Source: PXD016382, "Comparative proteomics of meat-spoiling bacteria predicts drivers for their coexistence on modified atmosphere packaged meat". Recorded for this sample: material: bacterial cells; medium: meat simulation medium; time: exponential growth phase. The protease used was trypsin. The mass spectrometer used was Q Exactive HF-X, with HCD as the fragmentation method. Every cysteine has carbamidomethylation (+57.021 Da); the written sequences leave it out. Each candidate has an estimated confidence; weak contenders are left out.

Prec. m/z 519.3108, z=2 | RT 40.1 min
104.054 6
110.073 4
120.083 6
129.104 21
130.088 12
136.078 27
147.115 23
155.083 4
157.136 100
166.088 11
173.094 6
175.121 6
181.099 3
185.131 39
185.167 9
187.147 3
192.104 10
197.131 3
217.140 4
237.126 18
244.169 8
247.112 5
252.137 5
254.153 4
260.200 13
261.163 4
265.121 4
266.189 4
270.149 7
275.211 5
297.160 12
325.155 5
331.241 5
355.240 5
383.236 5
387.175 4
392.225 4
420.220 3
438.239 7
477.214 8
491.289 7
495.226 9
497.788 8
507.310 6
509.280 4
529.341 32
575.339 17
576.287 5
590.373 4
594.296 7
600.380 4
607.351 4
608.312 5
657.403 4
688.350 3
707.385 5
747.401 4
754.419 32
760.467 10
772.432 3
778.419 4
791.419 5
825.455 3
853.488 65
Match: ALVD(-18.01)GAPTAIK (confidence 45%) / ALVD(-18.01)GAPTALK (confidence 45%)
These differ only by I and L, which have the same mass.
Annotation, assuming the first: 129.10 is y1-H2O | 130.09 is y1-NH3 | 147.12 is y1 | 155.08 is int. TA-H2O | 157.14 is a2 | 173.09 is int. TA | 185.13 is b2 | 252.14 is int. APT-H2O | 260.20 is y2 | 266.19 is b3-H2O | 270.15 is int. APT | 325.16 is int. VD(-18.01)GA | 331.24 is y3 | 383.24 is int. PTAI | 438.24 is b5 | 509.28 is b6 | 529.34 is y5 | 600.38 is y6 | 657.40 is y7 | 707.39 is b8 | 754.42 is y8 | 778.42 is b9 | 853.49 is y9